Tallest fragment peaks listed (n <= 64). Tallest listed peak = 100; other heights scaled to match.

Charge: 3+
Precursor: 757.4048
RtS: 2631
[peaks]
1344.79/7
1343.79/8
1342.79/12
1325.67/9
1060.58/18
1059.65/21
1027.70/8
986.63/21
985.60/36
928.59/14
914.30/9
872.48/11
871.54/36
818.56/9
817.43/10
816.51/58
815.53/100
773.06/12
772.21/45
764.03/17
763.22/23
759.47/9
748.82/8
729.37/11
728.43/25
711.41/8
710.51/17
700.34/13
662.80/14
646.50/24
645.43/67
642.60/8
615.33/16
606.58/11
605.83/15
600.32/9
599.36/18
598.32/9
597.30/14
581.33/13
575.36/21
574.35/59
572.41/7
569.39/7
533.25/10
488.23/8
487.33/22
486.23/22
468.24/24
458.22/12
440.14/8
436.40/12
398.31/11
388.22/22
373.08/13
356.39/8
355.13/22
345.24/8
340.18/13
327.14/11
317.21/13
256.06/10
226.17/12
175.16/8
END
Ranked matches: {"EGSVIIEPTSGNTGIGLASVAAAR": "secure"}
Mods: none
Calculated mass: 2269.1914 Da
Error: +0.5 ppm
Intensity explained: 63%
Bonds covered: 14 of 23
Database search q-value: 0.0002
From protein: Cysteine synthase (Ccel_3186, B8I0F0)
Protein positions: 66-89
Observed mass: 2269.193 Da
Order taken from the database: E1-V4, P8-T9, S10-T13, G16-L17
Fragment ions:
- y1, 175.16
- b3-H2O, 256.06
- y3, 317.21
- a4, 345.24
- b4-H2O, 355.13
- b4, 373.08
- y4, 388.22
- b5-H2O, 468.24
- b5, 486.23
- y5, 487.33
- y5 13C, 488.23
- y6, 574.35
- y6 13C, 575.36
- b6-H2O, 581.33
- b6, 599.36
- b6 13C, 600.32
- y7, 645.43
- y7 13C, 646.50
- b7, 728.43
- b7 13C, 729.37
- y17^2+, 772.21
- y9, 815.53
- y9 13C, 816.51
- y10, 928.59
- y11, 985.60
- y11 13C, 986.63
- b14-NH3, 1325.67
- b14, 1342.79
- b14 13C, 1343.79
- y15, 1344.79

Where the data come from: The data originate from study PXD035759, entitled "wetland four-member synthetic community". Cell pellets lysed in SDS/DTT buffer at 60 °C, TCA/acetone precipitation, filter-aided sample preparation with Trypsin/LysC digestion; 2D-LC-MS/MS, label-free, on an Orbitrap instrument. Experimental condition: organism: Ruminiclostridium cellulolyticum + Desulfovibrio vulgaris + Methanospirillum hungatei + Methanosaeta concilii; strain: H10 + Hildenborough + JF-1 + GP6; material: cells (quad-culture cell pellet); medium: modified VM medium with 10 g/L cellulose. Enzymatic digestion was performed using trypsin. These are HCD spectra acquired on LTQ Orbitrap Elite. Fragments were measured at unit resolution, so match them within 0.5 m/z.